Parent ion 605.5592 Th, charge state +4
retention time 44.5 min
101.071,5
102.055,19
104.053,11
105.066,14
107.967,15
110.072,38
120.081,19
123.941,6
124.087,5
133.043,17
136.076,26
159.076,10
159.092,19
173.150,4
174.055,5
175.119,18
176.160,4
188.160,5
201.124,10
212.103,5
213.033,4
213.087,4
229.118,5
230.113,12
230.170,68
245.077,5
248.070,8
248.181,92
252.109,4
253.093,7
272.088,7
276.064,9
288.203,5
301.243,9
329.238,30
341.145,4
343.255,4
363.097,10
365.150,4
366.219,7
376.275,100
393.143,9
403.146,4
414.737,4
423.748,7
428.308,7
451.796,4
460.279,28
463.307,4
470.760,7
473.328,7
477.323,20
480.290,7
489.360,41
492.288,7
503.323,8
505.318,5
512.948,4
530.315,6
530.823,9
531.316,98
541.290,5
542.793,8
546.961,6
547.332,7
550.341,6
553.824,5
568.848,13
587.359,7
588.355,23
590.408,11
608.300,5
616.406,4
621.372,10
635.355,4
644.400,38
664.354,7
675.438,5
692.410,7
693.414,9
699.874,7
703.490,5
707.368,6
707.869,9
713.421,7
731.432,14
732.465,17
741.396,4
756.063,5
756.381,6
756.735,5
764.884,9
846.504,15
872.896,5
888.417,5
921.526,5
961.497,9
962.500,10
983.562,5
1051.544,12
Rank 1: [+229.1629]-VMAISC[+57.0215]DSVEDHNGWIK[+229.1629]
ID confidence: high
Mods: a TMT 6/10/11-plex tag on the N-terminus, carbamidomethylation on C6 and a TMT 6/10/11-plex tag on K17 | Chemical formula: C99[13C]8H169N25[15N]2O32S2 | Calculated monoisotopic mass: 2418.2077 Da | Share of listed intensity explained: 54% | From protein: 1-Cys peroxiredoxin (PRX6, C5H3W2) | Position in protein: 65-81 | Precursor neutral mass: 2418.208 Da
Marked peaks: 376.275 [y1+], 489.360 [y2+], 675.438 [y3+], 732.465 [y4+], 846.504 [y5+], 983.562 [y6+], 492.288 [y6++], 707.368 [y10++], 764.884 [y11++], 888.417 [y13++], 329.238 [b1+], 460.279 [b2+], 531.316 [b3+], 644.400 [b4+], 731.432 [b5+], 872.896 [b14++], 541.290 [y7-NH3++], 713.421 [b5-H2O+], 301.243 [a1+], 503.323 [a3+], 616.406 [a4+], 201.124 [int IS], 229.118 [int VE], 245.077 [int ED], 248.070 [int SC[+57.0215]], 252.109 [int HN], 253.093 [int DH], 276.064 [int C[+57.0215]D], 363.097 [int SC[+57.0215]D], 102.055 [imm(E)], 104.053 [imm(M)], 110.072 [imm(H)], 133.043 [imm(C(cam))], 159.092 [imm(W)], 230.170 [whole tag], 707.869 [y10++ isotope]

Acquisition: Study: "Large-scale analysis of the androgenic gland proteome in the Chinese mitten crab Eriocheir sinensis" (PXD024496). Source organism: Eriocheir sinensis. The sample: material: androgenic gland. Enzymatic digestion was performed using trypsin. Setup: Q Exactive HF, HCD.